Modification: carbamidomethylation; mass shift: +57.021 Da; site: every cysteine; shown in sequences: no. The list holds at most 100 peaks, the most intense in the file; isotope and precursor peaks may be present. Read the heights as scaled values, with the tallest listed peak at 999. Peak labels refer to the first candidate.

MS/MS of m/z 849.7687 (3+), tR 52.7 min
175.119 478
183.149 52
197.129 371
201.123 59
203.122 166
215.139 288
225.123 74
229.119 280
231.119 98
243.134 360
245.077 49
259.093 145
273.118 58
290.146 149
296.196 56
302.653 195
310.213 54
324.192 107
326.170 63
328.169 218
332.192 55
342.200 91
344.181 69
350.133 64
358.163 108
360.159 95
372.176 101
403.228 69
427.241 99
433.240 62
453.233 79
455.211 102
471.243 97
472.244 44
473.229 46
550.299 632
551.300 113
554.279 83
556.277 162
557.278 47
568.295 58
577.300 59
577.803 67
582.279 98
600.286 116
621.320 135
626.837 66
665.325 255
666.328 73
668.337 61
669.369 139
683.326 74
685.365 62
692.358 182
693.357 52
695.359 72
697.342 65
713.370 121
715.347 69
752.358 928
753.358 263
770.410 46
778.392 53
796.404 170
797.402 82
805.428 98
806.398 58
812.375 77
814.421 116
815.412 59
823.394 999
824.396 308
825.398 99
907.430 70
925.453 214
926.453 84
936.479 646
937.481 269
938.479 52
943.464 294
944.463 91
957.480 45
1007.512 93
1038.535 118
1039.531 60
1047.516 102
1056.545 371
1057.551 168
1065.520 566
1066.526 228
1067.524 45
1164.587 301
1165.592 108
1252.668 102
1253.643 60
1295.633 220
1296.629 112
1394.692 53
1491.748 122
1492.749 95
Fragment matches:
  175.119 y1 +R
  290.146 y2 +D
  403.228 y3 +L
  550.299 y4 +F
  665.325 y5 +D
  752.358 y6 +S
  823.394 y7 +A
  936.479 y8 +L
  1065.520 y9 +E
  1164.587 y10 +V
  1295.633 y11 +M
  1394.692 y12 +V
  1491.748 y13 +P
  243.134 b2 +EL
  342.200 b3 +V
  471.243 b4 +E
  600.286 b5 +E
  713.370 b6 +L
  814.421 b7 +T
  943.464 b8 +E
  1056.545 b9 +L
  1252.668 b11 +PV
  273.118 y2-NH3
  1047.516 y9-H2O
  225.123 b2-H2O
  324.192 b3-H2O
  453.233 b4-H2O
  582.279 b5-H2O
  695.359 b6-H2O
  796.404 b7-H2O
  925.453 b8-H2O
  1038.535 b9-H2O
  215.139 a2
  197.129 internal-PV
  201.123 internal-VE-CO
  229.119 internal-VE
  259.093 internal-EE
  310.213 internal-LPV
  326.170 internal-ELT-H2O
  328.169 internal-PVM
  344.181 internal-ELT
  350.133 internal-SDF
  358.163 internal-VEE
  360.159 internal-MVE
  372.176 internal-EEL
  556.277 internal-PVMVE
  472.244 b4 iso1
  551.300 y4 iso1
  557.278 internal-PVMVE iso1
  666.328 y5 iso1
  753.358 y6 iso1
  797.402 b7-H2O iso1
  824.396 y7 iso1
  825.398 y7 iso2
  926.453 b8-H2O iso1
  937.481 y8 iso1
  938.479 y8 iso2
  944.463 b8 iso1
  1039.531 b9-H2O iso1
  1057.551 b9 iso1
  1066.526 y9 iso1
  1067.524 y9 iso2
  1165.592 y10 iso1
  1296.629 y11 iso1
  1492.749 y13 iso1
Possible sequences: {"ELVEELTELPVMVELASDFLDR": "very high"}
PTMs: none; Molecular formula: C113H183N25O39S; Monoisotopic mass: 2546.2826 Da; Error: +0.7 ppm; Share of listed intensity explained: 82%; Protein match: glutamine--fructose-6-phosphate transaminase (isomerizing) (EmuJ_000097800, A0A087VYF2); Position in protein: 411-432; Measured neutral mass: 2546.284 Da; Residues whose order the peaks leave open: E1-L2

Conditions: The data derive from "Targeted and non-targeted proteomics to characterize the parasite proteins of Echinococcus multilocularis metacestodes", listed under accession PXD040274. Sample from Echinococcus multilocularis. Sample conditions: material: metacestode vesicle tissue; method: nanoLC C18, Q Exactive, data-dependent label-free. Cleavage enzyme: trypsin. Note that fragmentation was by HCD.